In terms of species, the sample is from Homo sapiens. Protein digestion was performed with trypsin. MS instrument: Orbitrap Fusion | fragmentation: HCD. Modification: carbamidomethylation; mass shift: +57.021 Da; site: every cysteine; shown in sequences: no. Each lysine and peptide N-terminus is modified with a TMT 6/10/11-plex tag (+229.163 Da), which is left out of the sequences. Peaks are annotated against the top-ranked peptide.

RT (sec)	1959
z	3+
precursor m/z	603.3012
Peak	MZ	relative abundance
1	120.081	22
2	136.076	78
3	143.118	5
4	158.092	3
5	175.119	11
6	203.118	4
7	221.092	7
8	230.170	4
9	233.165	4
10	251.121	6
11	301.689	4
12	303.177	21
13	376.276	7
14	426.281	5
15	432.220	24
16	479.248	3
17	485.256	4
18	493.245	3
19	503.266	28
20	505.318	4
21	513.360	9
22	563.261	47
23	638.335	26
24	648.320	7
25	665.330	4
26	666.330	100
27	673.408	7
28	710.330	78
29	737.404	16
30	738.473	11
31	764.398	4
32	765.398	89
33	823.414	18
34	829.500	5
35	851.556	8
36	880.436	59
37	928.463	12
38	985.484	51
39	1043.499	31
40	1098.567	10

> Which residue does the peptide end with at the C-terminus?
The residue is arginine (R).

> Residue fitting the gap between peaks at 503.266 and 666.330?
The peaks are 163.064 apart, matching tyrosine (Y) with residue mass 163.063.

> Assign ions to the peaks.
120.081 → imm F
136.076 → imm Y
158.092 → y1-NH3+
175.119 → y1+
221.092 → internal YG
230.170 → cleaved tag
303.177 → y3+
432.220 → y4+
485.256 → b3-H2O+
503.266 → b3+
563.261 → y5+
638.335 → a4+
648.320 → b4-H2O+
666.330 → b4+
710.330 → y6+
737.404 → a5+
765.398 → b5+
823.414 → y7+
880.436 → y8+
928.463 → b6+
985.484 → b7+
1043.499 → y9+
1098.567 → b8+

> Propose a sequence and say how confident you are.
EGSYVYGLFMEGAR
Probability correct: 99%

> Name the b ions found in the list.
b3, b4, b5, b6, b7 and b8.

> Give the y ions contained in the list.
y1, y3, y4, y5, y6, y7, y8 and y9.